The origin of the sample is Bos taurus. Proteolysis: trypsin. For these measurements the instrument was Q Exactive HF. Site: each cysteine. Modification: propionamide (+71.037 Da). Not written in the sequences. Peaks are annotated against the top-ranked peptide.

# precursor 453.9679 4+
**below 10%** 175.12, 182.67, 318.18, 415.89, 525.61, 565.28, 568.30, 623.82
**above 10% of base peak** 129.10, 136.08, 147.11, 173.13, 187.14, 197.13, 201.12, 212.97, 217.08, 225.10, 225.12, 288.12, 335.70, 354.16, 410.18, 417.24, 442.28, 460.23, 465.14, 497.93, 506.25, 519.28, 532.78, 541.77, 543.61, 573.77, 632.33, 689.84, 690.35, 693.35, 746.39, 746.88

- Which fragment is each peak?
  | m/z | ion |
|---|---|
| 175.12 | y1 |
| 335.70 | y5++ |
| 532.78 | y8++ |
| 568.30 | y9++ |
| 632.33 | y10++ |
| 689.84 | y11++ |
| 460.23 | y11+++ |
| 746.39 | y12++ |
| 497.93 | y12+++ |
| 623.82 | y10-NH3++ |
| 690.35 | y11++ 13C |

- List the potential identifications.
  CM(ox)IDQAHQEERPIR
Match probability: 0.99

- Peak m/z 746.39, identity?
  The signal at m/z 746.39 corresponds to y12++, namely the last 12 residues (IDQAHQEERPIR), charge 2+.

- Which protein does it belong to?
  Eukaryotic translation initiation factor 3 subunit K (EIF3K, Q3T0V3), residues 87 to 100.

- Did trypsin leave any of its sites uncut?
  Missed sites: 0.

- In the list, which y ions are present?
  y1, y5, y8, y9, y10, y11 and y12.